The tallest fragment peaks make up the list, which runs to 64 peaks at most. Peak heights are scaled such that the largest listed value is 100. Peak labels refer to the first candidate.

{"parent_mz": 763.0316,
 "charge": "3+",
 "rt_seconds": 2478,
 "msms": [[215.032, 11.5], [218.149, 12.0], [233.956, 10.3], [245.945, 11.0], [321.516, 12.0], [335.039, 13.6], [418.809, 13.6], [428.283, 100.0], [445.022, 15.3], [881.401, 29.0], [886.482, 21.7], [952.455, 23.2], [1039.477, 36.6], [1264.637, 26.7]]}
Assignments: y2 (218.149) | y4 (428.283) | y8 (886.482) | b8 (881.401) | b9 (952.455) | b10 (1039.477)
Leading candidate: ADSH[+57.0215]IVSNASC[+57.0215]TTNC[+57.0215]LAPLAK, 20%; AD[+57.0215]SHIVSNASC[+57.0215]TTNC[+57.0215]LAPLAK, 10%; [+57.0215]-ADSHIVSNASC[+57.0215]TTNC[+57.0215]LAPLAK, 10%
The doubt is over which residue is modified.

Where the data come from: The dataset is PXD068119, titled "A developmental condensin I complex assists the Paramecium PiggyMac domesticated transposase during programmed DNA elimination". Sample organism: Paramecium tetraurelia. Protein cleavage by trypsin. Analysis was carried out on timsTOF Pro 2.